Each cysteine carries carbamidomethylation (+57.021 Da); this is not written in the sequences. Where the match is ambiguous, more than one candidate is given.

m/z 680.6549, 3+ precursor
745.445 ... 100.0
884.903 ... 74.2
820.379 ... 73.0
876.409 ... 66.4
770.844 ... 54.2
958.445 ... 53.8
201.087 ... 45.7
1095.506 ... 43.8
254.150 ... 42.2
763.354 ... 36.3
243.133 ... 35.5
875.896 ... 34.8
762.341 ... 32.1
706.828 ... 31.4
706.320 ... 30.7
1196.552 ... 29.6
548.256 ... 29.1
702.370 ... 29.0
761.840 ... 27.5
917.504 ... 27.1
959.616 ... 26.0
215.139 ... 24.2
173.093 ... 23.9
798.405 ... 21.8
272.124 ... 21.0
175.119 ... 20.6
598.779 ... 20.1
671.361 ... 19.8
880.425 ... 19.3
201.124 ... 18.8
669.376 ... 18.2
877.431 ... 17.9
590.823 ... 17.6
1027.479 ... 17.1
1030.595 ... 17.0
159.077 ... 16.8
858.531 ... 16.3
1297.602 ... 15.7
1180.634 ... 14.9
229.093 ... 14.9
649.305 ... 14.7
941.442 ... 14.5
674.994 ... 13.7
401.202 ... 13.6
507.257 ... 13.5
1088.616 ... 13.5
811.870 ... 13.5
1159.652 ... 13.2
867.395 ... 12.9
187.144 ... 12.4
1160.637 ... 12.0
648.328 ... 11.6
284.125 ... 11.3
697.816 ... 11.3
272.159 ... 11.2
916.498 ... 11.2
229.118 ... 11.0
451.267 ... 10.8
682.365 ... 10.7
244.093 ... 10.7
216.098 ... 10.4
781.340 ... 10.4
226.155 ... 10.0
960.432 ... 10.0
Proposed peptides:
1. GTIEVENTTHCEFAYLR | very strong
Modifications: only the fixed ones | Molecular formula: C88H134N24O30S | Bonds covered: 13 of 16 | Species: Homo sapiens | Order not shown by the fragments: G1-T2, F13-A14, Y15-L16
Peak identities: y1 = 175.119, y3 = 451.267, y5 = 669.376, y6 = 798.405, y7 = 958.445, y8 = 1095.506, y8^2 = 548.256, y9 = 1196.552, y9^2 = 598.779, y10 = 1297.602, y10^2 = 649.305, y11^2 = 706.320, y12^2 = 770.844, y13^2 = 820.379, y14^2 = 884.903, y15^2 = 941.442, b2 = 159.077, b3 = 272.159, b4 = 401.202, y11-NH3^2 = 697.816, y12-H2O^2 = 761.840, y12-NH3^2 = 762.341, y13-NH3^2 = 811.870, y14-H2O^2 = 875.896, b3-H2O = 254.150, int. TI-CO = 187.144, int. EV-CO = 201.124, int. TI = 215.139, int. NT = 216.098, int. EV = 229.118, int. IE = 243.133, int. EN = 244.093, y11^2 isotope = 706.828

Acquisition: In terms of species, the sample is from Homo sapiens. Sample conditions: run type: fraction series; strain: Hep3B; material: cells; health: hepatocellular carcinoma; method: Q Exactive, data-dependent LC-MS/MS; fraction: fraction 2. These are HCD spectra.